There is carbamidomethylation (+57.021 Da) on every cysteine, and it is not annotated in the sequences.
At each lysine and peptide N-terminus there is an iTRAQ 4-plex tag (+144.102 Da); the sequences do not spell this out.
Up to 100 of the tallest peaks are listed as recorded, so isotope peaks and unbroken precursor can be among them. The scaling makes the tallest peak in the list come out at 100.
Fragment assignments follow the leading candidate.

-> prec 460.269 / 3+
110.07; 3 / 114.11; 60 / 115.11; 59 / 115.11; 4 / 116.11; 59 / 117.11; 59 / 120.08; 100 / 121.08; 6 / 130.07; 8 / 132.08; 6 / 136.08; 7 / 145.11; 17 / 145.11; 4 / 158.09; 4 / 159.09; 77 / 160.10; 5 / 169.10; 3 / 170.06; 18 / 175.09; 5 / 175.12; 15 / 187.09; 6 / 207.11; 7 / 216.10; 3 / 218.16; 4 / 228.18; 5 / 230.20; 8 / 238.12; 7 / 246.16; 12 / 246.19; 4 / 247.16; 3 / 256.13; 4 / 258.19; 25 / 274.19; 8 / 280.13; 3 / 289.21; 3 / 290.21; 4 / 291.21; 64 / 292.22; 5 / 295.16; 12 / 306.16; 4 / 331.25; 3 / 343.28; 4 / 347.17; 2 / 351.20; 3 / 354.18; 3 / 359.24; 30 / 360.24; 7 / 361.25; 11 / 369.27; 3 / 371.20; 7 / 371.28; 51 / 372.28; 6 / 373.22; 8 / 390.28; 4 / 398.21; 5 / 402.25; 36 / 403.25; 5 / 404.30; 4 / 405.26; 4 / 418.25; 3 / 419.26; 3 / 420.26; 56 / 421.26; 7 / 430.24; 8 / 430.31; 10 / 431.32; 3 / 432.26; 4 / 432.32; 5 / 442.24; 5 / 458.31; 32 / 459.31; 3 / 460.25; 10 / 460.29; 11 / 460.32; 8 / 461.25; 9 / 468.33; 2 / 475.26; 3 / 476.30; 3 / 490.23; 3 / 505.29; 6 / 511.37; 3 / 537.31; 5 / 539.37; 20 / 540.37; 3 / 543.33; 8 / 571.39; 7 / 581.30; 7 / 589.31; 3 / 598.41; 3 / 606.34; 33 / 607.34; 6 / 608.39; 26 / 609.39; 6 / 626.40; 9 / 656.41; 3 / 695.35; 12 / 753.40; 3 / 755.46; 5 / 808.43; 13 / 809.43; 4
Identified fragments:
114.11,reporter
115.11,reporter
115.11,reporter
116.11,reporter
117.11,reporter
120.08,immonium F
121.08,immonium F+i
145.11,intact tag
159.09,immonium W
160.10,immonium W+i
169.10,internal-PA
230.20,a_1
238.12,internal-PAS-18
256.13,internal-PAS
258.19,b_1
274.19,y_1-17
291.21,y_1
292.22,y_1+i
295.16,y_3-17^2
343.28,a_2
371.28,b_2
372.28,b_2+i
402.25,y_2-18
403.25,y_2-18+i
420.26,y_2
421.26,y_2+i
468.33,b_3
511.37,a_4
539.37,b_4
540.37,b_4+i
589.31,y_3-17
598.41,a_5
606.34,y_3
607.34,y_3+i
608.39,b_5-18
609.39,b_5-18+i
626.40,b_5
753.40,y_4
755.46,b_6-18
What it could be:
- LLPASFWEK - 0.99
Modified residues: only the fixed ones | Theoretical neutral mass: 1377.7900 Da | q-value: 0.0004 | Species: Mus musculus | Neutral mass: 1377.785 Da | Residues whose order the peaks leave open: none

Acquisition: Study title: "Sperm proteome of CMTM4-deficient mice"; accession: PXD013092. Sample source (organism): Mus musculus. Conditions of this sample: material: sperm; itraq mix: Cmtm4 knockout and wild type. Proteolytic enzyme: trypsin. Spectrometer: Q Exactive.